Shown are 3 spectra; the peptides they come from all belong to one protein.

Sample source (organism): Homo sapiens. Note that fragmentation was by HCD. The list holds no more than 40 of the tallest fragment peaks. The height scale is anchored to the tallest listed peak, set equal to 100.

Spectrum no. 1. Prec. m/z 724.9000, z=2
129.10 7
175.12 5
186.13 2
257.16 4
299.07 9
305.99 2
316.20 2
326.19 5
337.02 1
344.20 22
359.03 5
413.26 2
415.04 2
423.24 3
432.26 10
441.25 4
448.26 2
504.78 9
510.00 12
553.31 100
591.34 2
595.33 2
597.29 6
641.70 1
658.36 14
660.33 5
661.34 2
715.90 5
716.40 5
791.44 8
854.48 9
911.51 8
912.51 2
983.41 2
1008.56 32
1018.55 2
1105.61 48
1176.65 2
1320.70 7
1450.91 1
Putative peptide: KGSAPPGPVPEGSIR
Match probability: 99%
Annotated peaks: 175.12: y1 | 186.13: b2 | 316.20: a4 | 326.19: b4-H2O | 344.20: b4 | 413.26: a5 | 423.24: b5-H2O | 432.26: y4 | 441.25: b5 | 504.78: y10 2+ | 553.31: y11 2+ | 595.33: b7 | 658.36: y6 | 715.90: precursor-H2O 2+ | 716.40: precursor-H2O 2+ iso1 | 791.44: b9 | 854.48: y8 | 1008.56: y10 | 1105.61: y11 | 1176.65: y12 | 1320.70: y14

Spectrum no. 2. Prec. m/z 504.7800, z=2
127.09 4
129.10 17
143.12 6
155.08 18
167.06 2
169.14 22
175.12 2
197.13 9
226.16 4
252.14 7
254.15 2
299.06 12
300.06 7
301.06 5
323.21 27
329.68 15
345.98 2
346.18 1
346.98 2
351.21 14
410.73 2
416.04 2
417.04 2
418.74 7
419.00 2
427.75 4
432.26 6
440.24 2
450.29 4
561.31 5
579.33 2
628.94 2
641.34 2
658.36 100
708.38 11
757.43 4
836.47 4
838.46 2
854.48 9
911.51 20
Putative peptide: PGPVPEGSIR
Match probability: 99%
Annotated peaks: 127.09: a2 | 155.08: b2 | 169.14: internal-PV-CO | 175.12: y1 | 197.13: internal-PV | 252.14: b3 | 254.15: internal-GPV | 323.21: a4 | 329.68: y6 2+ | 351.21: b4 | 418.74: y8-H2O 2+ | 427.75: y8 2+ | 432.26: y4 | 561.31: y5 | 641.34: y6-NH3 | 658.36: y6 | 757.43: y7 | 836.47: y8-H2O | 854.48: y8 | 911.51: y9

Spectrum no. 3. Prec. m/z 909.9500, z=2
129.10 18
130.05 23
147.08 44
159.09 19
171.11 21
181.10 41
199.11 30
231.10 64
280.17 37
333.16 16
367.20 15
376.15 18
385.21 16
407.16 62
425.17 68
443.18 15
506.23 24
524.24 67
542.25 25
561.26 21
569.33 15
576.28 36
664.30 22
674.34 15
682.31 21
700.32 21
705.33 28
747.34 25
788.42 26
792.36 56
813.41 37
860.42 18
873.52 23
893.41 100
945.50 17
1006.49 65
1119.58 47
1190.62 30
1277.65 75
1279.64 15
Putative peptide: EDPTVSALLTSEKDWQ
Match probability: 99%
Annotated peaks: 130.05: y1-NH3 | 147.08: y1 | 159.09: immonium W | 171.11: internal-PT-CO | 181.10: internal-PT-H2O | 199.11: internal-PT | 333.16: y2 | 385.21: internal-PTVS | 425.17: b4-H2O | 443.18: b4 | 524.24: b5-H2O | 542.25: b5 | 569.33: internal-PTVSAL | 576.28: y4 | 682.31: b7-H2O | 700.32: b7 | 705.33: y5 | 792.36: y6 | 813.41: b8 | 893.41: y7 | 1006.49: y8 | 1119.58: y9 | 1190.62: y10 | 1277.65: y11

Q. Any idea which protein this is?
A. Glutathione S-transferase omega-1 (GSTO1, P78417).

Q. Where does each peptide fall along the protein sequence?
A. KGSAPPGPVPEGSIR (11-25), PGPVPEGSIR (16-25), EDPTVSALLTSEKDWQ (208-223).

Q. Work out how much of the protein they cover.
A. 31 of 241 residues covered (13%).